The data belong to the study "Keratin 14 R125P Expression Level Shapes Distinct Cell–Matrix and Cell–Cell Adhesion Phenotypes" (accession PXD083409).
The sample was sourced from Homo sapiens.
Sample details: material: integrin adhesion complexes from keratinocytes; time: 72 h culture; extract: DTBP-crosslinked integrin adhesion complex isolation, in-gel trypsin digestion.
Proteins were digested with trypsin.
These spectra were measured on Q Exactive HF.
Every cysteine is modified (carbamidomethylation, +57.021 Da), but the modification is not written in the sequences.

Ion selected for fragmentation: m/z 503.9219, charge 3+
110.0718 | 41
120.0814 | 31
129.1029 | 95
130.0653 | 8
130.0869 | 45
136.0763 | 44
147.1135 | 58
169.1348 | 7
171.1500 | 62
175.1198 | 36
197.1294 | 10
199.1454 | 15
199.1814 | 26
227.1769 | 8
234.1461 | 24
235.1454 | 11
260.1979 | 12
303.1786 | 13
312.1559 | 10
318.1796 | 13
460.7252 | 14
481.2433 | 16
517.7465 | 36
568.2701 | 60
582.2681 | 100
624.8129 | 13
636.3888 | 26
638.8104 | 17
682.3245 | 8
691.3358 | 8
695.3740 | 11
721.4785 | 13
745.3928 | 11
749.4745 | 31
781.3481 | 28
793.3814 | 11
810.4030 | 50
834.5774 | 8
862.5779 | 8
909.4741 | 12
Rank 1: RRWEYENELSK
Confidence: 0.99
Modified residues: none
Monoisotopic mass: 1508.7372 Da
Taxon: Homo sapiens
Observed mass: 1508.744 Da
Assignments: 129.10: y1-18; 130.09: y1-17; 136.08: imm. Y; 147.11: y1; 234.15: y2; 460.73: b6(2+); 517.75: b7(2+); 582.27: b8(2+); 638.81: b9(2+); 682.32: b10(2+)